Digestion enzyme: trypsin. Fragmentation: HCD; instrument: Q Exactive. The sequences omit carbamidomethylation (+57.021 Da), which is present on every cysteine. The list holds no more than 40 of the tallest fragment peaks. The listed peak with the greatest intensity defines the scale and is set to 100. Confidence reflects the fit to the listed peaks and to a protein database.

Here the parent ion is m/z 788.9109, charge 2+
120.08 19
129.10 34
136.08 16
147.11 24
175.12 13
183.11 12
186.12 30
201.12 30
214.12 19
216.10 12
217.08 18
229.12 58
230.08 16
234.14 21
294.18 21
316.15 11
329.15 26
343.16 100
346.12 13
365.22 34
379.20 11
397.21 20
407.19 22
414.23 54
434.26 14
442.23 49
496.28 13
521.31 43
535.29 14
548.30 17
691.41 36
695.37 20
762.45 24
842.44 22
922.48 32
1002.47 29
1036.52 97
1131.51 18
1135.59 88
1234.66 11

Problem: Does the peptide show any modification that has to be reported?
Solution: No.

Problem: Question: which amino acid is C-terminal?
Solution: That is lysine (K).

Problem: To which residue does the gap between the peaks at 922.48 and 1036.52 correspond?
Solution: Peak-to-peak difference 114.04; matches asparagine (N), residue mass 114.04.

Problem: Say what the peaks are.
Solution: 120.08: Imm-F; 129.10: y1-H2O; 147.11: y1; 186.12: int NV-CO; 201.12: a2; 214.12: int NV; 229.12: b2; 230.08: int DN; 294.18: y2; 329.15: int DNV; 343.16: b3; 365.22: y3; 414.23: a4; 442.23: b4; 521.31: y5; 691.41: y7; 762.45: y8; 922.48: y9; 1036.52: y10; 1135.59: y11; 1234.66: y12

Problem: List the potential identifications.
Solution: LDNVVNCAGIGVAFK - 0.99

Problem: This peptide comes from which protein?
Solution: 3-hydroxyacyl-CoA dehydrogenase type-2 (PSYICH_LOCUS13078, A0A9P0D7C0), residues 131 to 145.

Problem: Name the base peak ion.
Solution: m/z 343.16 corresponds to b3, i.e. the first 3 residues (LDN), charge 1+.